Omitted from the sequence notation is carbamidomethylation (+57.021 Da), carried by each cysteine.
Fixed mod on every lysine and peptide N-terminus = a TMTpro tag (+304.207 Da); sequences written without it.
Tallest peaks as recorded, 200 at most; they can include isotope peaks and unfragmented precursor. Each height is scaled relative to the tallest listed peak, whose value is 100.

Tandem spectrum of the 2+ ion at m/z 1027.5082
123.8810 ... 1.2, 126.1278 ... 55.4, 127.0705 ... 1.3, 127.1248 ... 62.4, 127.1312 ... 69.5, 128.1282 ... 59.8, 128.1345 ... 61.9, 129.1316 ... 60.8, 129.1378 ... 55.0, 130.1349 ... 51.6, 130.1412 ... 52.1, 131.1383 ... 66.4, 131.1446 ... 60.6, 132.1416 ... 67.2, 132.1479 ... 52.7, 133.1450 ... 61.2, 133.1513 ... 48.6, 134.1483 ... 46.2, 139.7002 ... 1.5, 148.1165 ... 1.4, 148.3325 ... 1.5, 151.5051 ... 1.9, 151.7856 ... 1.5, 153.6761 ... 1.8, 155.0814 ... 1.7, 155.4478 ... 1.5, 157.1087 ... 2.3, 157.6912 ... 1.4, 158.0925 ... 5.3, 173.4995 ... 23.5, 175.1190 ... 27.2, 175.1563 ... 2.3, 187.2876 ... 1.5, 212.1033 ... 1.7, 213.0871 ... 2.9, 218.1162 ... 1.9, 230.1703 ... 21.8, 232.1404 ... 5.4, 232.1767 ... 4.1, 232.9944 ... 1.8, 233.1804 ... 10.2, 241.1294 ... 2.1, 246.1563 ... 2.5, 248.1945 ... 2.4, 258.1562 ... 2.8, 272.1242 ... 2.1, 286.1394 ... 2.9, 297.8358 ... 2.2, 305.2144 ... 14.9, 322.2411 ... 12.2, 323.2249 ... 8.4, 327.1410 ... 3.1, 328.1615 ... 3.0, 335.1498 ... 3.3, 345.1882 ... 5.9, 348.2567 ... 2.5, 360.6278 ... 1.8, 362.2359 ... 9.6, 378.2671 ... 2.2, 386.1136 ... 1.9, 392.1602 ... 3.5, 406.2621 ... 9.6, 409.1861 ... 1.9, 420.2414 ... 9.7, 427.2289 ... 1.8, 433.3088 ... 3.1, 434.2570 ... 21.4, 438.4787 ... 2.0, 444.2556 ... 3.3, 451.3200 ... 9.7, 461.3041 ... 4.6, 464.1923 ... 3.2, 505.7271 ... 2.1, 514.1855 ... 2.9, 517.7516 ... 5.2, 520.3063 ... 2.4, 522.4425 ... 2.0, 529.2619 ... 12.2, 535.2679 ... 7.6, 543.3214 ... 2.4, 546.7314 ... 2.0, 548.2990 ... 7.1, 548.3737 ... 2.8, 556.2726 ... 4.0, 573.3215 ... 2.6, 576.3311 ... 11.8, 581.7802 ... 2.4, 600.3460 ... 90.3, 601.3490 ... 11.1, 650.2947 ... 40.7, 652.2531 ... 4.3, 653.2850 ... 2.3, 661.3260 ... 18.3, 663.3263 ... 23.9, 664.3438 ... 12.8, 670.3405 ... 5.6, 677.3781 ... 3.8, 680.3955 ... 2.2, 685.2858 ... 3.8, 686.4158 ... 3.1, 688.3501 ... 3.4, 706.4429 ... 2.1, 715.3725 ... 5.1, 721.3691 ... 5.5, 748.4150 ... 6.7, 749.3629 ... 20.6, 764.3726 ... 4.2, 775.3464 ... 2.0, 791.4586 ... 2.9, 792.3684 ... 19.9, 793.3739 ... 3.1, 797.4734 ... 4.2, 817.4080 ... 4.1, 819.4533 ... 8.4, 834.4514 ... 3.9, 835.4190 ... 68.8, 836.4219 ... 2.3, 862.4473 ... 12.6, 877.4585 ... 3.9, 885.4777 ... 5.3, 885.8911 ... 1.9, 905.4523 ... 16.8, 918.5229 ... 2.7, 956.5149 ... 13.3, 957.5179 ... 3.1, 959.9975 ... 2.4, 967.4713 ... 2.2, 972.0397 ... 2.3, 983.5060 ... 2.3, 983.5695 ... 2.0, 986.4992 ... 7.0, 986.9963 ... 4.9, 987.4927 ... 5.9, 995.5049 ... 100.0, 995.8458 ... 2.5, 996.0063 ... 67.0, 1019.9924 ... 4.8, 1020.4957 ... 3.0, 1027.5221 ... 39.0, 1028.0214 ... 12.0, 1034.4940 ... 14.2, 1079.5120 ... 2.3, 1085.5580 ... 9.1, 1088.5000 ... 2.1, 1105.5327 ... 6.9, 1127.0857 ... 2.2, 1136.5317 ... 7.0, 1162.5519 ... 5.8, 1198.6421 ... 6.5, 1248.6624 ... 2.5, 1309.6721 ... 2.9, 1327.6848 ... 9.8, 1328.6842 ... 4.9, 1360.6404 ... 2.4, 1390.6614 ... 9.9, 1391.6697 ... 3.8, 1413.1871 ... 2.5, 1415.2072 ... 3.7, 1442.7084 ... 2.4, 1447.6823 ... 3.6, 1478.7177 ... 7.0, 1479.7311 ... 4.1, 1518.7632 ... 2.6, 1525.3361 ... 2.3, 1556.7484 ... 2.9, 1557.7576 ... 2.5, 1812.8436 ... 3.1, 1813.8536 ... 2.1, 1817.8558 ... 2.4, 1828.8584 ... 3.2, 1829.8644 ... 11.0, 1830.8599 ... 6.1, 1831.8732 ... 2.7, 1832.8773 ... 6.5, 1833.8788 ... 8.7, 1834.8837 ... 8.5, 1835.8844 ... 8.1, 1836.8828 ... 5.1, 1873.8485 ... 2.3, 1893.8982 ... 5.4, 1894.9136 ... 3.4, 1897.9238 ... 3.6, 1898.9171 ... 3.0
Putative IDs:
1) ENDEIEAGIDGVVSM(ox)R (0.99)
Elemental formula: C78[13C]7H141N21[15N]2O33S
Error: +2.9 ppm
Matched intensity: 68%
Bonds covered: 12 of 15
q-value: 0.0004
Source protein: Oxaloacetate tautomerase FAHD1, mitochondrial (Fahd1, Q6AYQ8)
Position in protein: 198-213
Neutral mass: 2053.002 Da
Residues the ladder does not order: I9-D10, S14-M15
Peak labels: y1 (175.1190), y3 (409.1861), y6 (664.3438), b1 (434.2570), b2 (548.2990), b3 (663.3263), b4 (792.3684), b5 (905.4523), b6 (1034.4940), b7 (1105.5327), b8 (1162.5519), b10 (1390.6614), b11 (1447.6823), y1-H2O (157.1087), y1-NH3 (158.0925), y2-CH4SO (258.1562), y3-CH4SO (345.1882), y3-NH3 (392.1602), y4-CH4SO (444.2556), y5-CH4SO (543.3214), y6-CH4SO (600.3460), y7-CH4SO (715.3725), y9-CH4SO (885.4777), y10-CH4SO (956.5149), y11-CH4SO (1085.5580), y12-CH4SO (1198.6421), y13-CH4SO (1327.6848), y14-CH4SO (1442.7084), y15-CH4SO (1556.7484), b4-NH3 (775.3464), b7-NH3 (1088.5000), a1 (406.2621), a2 (520.3063), a4 (764.3726), a5 (877.4585), parent-CH4SO++ (995.5049), tag ion (305.2144), reporter ion (126.1278), reporter ion (127.1248), reporter ion (127.1312), reporter ion (128.1282), reporter ion (128.1345), reporter ion (129.1316), reporter ion (129.1378), reporter ion (130.1349), reporter ion (130.1412), reporter ion (131.1383), reporter ion (131.1446), reporter ion (132.1416), reporter ion (132.1479), reporter ion (133.1450), reporter ion (133.1513), reporter ion (134.1483), y6-CH4SO iso1 (601.3490), b4 iso1 (793.3739), y10-CH4SO iso1 (957.5179), parent-CH4SO++ iso1 (996.0063), y13-CH4SO iso1 (1328.6842), b10 iso1 (1391.6697), y15-CH4SO iso1 (1557.7576)

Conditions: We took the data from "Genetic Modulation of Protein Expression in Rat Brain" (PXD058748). The sample is from Rattus norvegicus. Recorded for this sample: material: whole brain. The proteins underwent trypsin digestion. Spectra were acquired by HCD fragmentation; the instrument was Orbitrap Fusion.